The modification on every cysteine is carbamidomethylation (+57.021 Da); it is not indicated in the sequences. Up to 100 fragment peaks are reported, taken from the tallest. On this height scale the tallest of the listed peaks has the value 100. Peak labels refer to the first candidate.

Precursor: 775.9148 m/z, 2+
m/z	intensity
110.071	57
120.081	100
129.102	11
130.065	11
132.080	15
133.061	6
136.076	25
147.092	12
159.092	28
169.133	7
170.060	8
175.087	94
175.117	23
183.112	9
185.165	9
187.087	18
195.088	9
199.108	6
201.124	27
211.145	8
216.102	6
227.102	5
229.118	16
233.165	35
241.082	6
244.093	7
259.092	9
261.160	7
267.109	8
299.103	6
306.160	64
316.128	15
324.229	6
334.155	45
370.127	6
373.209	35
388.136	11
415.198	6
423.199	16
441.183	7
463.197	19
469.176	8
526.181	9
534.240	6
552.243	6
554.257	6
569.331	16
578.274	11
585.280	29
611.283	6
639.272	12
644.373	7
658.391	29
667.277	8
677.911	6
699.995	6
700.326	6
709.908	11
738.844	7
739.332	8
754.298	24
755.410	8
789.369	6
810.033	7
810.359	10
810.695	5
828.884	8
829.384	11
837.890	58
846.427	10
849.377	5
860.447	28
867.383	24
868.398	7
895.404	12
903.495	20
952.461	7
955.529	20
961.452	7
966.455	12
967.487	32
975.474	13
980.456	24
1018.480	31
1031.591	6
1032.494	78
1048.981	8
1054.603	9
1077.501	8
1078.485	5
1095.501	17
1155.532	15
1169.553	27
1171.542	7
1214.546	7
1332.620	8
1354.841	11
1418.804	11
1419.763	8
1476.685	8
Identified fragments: 373.21 -> y3 | 569.33 -> y5 | 755.41 -> y6 | 955.53 -> y8 | 1054.60 -> y9 | 244.09 -> b2 | 129.10 -> y1-H2O | 159.09 -> W immonium
Peptide: DQGPVVSLWPVPEK
Estimated probability: 0.90
Mods: none; Calculated monoisotopic mass: 1549.8140 Da; Error: +0.6 ppm; Explained intensity: 8%; Cleavages seen: 6 of 13; Protein match: Glycerophosphocholine cholinephosphodiesterase ENPP6 (Enpp6, B0BND0); Residues: 269-282
Another precursor seems to contribute: FWEVISDEHGIDPTGSYHGDSDLQLER (4+), giving 175.12 -> y1 | 334.16 -> b2 | 463.20 -> b3 | 658.39 -> y5 | 860.45 -> y7 | 975.47 -> y8 | 1032.49 -> y9 | 1169.55 -> y10 | 1332.62 -> y11

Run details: The material is from Rattus norvegicus. Enzyme: trypsin. Mass spectrometer Orbitrap Exploris 480, fragmentation HCD.